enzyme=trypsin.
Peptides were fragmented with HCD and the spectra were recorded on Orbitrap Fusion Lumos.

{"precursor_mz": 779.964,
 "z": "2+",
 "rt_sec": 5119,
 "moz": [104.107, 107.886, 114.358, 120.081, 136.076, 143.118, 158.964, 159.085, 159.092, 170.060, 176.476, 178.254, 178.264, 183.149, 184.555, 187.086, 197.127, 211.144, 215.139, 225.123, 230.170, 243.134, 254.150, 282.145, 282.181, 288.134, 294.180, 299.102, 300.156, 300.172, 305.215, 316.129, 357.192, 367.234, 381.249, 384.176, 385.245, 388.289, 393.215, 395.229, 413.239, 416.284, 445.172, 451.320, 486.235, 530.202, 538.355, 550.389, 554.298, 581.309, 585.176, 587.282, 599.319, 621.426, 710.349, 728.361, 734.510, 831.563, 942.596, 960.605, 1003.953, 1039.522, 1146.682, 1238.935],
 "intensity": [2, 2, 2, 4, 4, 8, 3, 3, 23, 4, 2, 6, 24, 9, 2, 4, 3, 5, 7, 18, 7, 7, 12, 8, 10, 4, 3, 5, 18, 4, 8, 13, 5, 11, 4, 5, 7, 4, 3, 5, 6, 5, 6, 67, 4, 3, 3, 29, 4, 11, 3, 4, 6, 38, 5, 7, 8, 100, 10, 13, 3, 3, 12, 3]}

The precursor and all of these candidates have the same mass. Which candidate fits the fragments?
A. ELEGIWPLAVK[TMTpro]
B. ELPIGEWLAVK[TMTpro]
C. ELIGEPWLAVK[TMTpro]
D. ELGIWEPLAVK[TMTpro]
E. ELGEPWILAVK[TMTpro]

Option: D; peptide: ELGIWEPLAVK[TMTpro]. The matched b and y ions number 8 for A, 5 for B, 7 for C, 13 for D and 6 for E.

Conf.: very strong, 99%
Peak assignments: 831.563 y5, 451.320 y1, 621.426 y3, 550.389 y2, 159.092 imm W, 225.123 b2-H2O, 300.156 b3, 960.605 y6, 316.129 WE internal, 1146.682 y7, 581.309 b5-H2O, 282.181 PLA internal, 942.596 y6-H2O, 183.149 PL-CO internal, 734.510 y4, 282.145 b3-H2O, 305.215 whole tag, 215.139 a2, 728.361 b6, 385.245 a4, 243.134 b2, 413.239 b4, 599.319 b5, 211.144 PL internal, 416.284 y5++, 710.349 b6-H2O, 357.192 GIW internal, 395.229 b4-H2O, 300.172 IW internal, 381.249 PLAV internal, 486.235 GIWE internal, 288.134 WE-CO internal